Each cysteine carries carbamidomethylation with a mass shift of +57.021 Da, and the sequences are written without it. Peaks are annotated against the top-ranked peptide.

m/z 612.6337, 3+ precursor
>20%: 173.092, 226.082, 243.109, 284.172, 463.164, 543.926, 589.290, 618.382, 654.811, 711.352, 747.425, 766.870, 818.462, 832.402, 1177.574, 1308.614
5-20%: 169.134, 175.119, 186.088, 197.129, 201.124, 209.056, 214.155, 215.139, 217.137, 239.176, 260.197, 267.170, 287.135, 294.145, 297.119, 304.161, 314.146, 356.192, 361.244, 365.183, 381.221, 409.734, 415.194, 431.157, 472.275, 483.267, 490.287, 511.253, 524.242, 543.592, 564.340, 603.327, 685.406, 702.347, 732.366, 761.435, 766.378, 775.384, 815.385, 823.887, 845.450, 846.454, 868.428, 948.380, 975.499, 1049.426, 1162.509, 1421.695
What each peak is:
654.811  y11^2
711.352  y12^2
173.092  b2
243.109  int. NQ
766.870  y13-17^2
1308.614  y11
818.462  y7
1177.574  y10
832.402  y14^2
747.425  y6
589.290  y10^2
618.382  y5
1421.695  y12
361.244  y3
766.378  y13-18^2
356.192  int. NQL
490.287  y4
287.135  b3
483.267  y8^2
260.197  y2
415.194  b4
775.384  y13^2
511.253  b5-17
823.887  y14-17^2
197.129  int. TL-18
431.157  int. N(-nh3)DFA
186.088  int. AN
215.139  int. TL
314.146  int. ANQ
472.275  y4-18
409.734  y7^2
702.347  y12-18^2
Candidate: TANQLMN(-nh3)DFAEKETLK
Probability: 75%
Also possible: something else, 25%
Observed mass: 1834.879 Da

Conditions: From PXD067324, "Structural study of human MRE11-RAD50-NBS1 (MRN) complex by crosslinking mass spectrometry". Sample: Homo sapiens. Sample conditions: material: purified recombinant MRN complex with ATM and DNA; strain: Expi293F (expression host); treatment: BS3 crosslinking with 80 bp dsDNA, ATP and ATM; extract: in-gel trypsin digest. Protease used: trypsin. Instrument | Orbitrap Exploris 480. Peaks come from MaxQuant's processed lists, in which most multiply charged fragments are given as 1+.